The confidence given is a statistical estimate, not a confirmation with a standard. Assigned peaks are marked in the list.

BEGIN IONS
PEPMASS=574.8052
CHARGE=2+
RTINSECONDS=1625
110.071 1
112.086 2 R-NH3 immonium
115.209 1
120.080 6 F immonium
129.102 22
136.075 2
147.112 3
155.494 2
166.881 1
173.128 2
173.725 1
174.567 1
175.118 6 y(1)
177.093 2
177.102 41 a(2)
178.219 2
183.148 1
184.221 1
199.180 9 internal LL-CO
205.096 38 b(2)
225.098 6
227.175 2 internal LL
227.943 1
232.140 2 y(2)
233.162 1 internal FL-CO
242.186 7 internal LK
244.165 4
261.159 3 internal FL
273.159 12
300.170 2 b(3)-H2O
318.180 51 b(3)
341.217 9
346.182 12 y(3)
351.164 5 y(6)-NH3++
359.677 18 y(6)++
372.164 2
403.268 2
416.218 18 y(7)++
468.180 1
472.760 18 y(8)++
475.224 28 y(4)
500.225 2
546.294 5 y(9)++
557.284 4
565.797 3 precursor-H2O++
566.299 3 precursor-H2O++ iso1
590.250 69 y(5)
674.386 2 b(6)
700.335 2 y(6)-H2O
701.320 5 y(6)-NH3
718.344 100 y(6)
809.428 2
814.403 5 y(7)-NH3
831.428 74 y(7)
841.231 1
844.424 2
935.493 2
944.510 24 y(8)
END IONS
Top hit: GFLLKDENGR
P(correct): 99%
Modifications: none; Formula: C50H81N15O16; Theoretical neutral mass: 1147.5986 Da; Mass error: -2.4 ppm; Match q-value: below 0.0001; Source protein: histidine kinase (Fjoh_4936, A5FA33); Position in protein: 179-188; Stretches of unproven order: none

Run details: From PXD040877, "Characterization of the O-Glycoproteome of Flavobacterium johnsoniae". The sample derives from Flavobacterium johnsoniae UW101. Experimental condition: strain: UW101; extract: SDS-PAGE gel bands, trypsin digest. The proteins underwent trypsin digestion. Run on Orbitrap Fusion Lumos.